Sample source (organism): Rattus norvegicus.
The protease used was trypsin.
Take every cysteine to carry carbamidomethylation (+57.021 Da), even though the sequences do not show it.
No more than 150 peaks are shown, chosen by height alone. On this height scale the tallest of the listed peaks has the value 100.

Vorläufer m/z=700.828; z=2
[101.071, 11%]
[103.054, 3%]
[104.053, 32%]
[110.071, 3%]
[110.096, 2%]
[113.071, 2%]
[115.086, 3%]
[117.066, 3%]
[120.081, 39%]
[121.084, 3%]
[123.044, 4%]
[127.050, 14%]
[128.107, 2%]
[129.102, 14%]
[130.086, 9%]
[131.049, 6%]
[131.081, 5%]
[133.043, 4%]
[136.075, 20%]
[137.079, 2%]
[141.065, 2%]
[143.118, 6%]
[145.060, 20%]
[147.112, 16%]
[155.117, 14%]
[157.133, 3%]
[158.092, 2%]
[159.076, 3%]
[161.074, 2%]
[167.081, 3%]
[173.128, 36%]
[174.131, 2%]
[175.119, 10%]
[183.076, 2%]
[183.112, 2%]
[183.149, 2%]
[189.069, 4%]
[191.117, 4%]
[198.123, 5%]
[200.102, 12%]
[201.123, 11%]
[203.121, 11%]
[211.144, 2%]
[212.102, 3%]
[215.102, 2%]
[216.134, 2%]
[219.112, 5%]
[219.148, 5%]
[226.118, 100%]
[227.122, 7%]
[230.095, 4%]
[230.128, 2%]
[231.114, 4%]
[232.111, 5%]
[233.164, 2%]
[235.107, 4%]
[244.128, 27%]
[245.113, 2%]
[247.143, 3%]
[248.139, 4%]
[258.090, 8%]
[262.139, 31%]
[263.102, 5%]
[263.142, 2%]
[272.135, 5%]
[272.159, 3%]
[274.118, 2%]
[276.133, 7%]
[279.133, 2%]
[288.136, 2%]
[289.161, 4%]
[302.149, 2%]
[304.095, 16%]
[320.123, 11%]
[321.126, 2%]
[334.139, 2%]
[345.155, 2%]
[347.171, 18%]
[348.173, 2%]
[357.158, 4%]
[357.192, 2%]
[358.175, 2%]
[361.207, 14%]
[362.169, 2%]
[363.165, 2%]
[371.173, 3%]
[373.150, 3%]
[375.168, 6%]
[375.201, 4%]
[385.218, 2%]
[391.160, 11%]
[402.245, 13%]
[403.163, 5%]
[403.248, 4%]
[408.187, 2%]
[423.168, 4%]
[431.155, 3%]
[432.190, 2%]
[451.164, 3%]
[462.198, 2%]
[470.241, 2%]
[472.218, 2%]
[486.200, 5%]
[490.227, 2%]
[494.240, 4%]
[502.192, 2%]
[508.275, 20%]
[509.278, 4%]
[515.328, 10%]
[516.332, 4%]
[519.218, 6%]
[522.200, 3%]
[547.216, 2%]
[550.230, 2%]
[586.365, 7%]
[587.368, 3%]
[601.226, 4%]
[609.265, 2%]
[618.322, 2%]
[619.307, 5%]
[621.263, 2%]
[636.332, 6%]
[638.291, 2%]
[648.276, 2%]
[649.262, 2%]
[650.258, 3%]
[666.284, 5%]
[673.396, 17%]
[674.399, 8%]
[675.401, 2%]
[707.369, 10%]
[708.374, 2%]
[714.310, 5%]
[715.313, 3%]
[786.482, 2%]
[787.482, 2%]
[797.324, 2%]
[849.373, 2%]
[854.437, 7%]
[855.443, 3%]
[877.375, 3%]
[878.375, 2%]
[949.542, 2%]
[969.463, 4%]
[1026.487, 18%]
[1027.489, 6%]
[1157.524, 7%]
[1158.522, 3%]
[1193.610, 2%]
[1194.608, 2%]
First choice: [Carbamyl]-TVMGDFAQFVDK 0.90
Mods: carbamylation on the N-terminus | Calculated monoisotopic mass: 1399.6442 Da | Backbone bonds with an ion: 11 of 11 | Measured neutral mass: 1399.641 Da | Order not shown by the fragments: none
Annotated peaks:
mz,ion
226.118,b2-H2O
120.081,immonium F
104.053,immonium M
262.139,y2
244.128,b2
145.060,b1
508.275,y4
347.171,a3
1026.487,y9
147.112,y1
304.095,int(MGD)
129.102,y1-H2O
361.207,y3
200.102,int(AQ)
391.160,int(GDFA)
320.123,int(GDF)
101.071,immonium Q
203.121,int(VM-CO)
707.369,y6
130.086,y1-NH3
1157.524,y10
227.122,b2-H2O+i
854.437,y7
276.133,int(QF)
375.168,b3
636.332,y5
1027.489,y9+i
519.218,a5
619.307,y5-NH3
219.112,int(FA)
263.102,int(DF)
219.148,int(FV-CO)
403.163,int(VMGD)
231.114,int(VM)
235.107,int(DF-CO)
509.278,y4+i
191.117,int(FA-CO)
357.158,b3-H2O
969.463,y8
494.240,int(FAQF)
248.139,int(QF-CO)
375.201,int(QFV)
189.069,int(MG)
855.443,y7+i
247.143,int(FV)
117.066,a1
121.084,immonium F+i
1158.522,y10+i
451.164,int(MGDF)
334.139,int(DFA)
462.198,int(DFAQ)
362.169,int(FVD)
245.113,y2-NH3
263.142,y2+i
432.190,b4
618.322,y5-H2O
490.227,int(QFVD)
321.126,int(GDF)+i
547.216,b5
215.102,int(VD)
161.074,int(MG-CO)
708.374,y6+i
348.173,a3+i
288.136,int(VMG)
216.134,a2